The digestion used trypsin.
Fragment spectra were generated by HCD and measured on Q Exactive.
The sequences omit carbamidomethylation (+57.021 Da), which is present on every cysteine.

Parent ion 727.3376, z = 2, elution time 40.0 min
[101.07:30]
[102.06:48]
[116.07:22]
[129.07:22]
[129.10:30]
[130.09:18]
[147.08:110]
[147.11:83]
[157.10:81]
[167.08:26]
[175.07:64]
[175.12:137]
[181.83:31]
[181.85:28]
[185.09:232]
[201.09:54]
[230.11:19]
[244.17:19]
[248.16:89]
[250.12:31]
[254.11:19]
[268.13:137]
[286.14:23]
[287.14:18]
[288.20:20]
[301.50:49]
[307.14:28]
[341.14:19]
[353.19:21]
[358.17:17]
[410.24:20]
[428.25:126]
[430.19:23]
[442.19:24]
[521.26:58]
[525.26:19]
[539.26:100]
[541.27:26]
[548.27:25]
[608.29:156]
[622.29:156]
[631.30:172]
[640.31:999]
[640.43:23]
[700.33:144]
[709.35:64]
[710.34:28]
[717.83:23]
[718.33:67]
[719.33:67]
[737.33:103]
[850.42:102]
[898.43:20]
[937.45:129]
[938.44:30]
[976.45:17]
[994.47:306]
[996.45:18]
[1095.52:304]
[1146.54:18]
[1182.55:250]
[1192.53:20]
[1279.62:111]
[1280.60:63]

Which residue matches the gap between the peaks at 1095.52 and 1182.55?
The interval measures 87.03 and matches serine (S), residue mass 87.03.

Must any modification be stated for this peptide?
None.

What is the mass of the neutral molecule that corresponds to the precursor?
Neutral mass: 1452.661 Da; formula: (m/z − 1.00728) × 2.

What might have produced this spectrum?
SSPSTGSLESGSETK 99%

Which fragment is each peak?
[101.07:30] unknown
[102.06:48] immonium E
[116.07:22] unknown
[129.07:22] unknown
[129.10:30] y1-H2O
[130.09:18] y1-NH3
[147.08:110] a2
[147.11:83] y1
[157.10:81] internal-SP-CO
[167.08:26] internal-SP-H2O
[175.07:64] b2
[175.12:137] unknown
[181.83:31] unknown
[181.85:28] unknown
[185.09:232] internal-SP
[201.09:54] unknown
[230.11:19] unknown
[244.17:19] unknown
[248.16:89] y2
[250.12:31] unknown
[254.11:19] b3-H2O
[268.13:137] internal-PST-H2O
[286.14:23] internal-PST
[287.14:18] unknown
[288.20:20] unknown
[301.50:49] unknown
[307.14:28] unknown
[341.14:19] b4-H2O
[353.19:21] unknown
[358.17:17] unknown
[410.24:20] unknown
[428.25:126] unknown
[430.19:23] internal-PSTGS
[442.19:24] b5-H2O
[521.26:58] y5
[525.26:19] unknown
[539.26:100] y11-H2O^2
[541.27:26] unknown
[548.27:25] y11^2
[608.29:156] y6
[622.29:156] unknown
[631.30:172] y13-H2O^2
[640.31:999] y13^2
[640.43:23] unknown
[700.33:144] unknown
[709.35:64] unknown
[710.34:28] unknown
[717.83:23] unknown
[718.33:67] p-H2O^2
[719.33:67] y7-H2O
[737.33:103] y7
[850.42:102] y8
[898.43:20] unknown
[937.45:129] y9
[938.44:30] unknown
[976.45:17] unknown
[994.47:306] y10
[996.45:18] unknown
[1095.52:304] y11
[1146.54:18] unknown
[1182.55:250] y12
[1192.53:20] unknown
[1279.62:111] unknown
[1280.60:63] unknown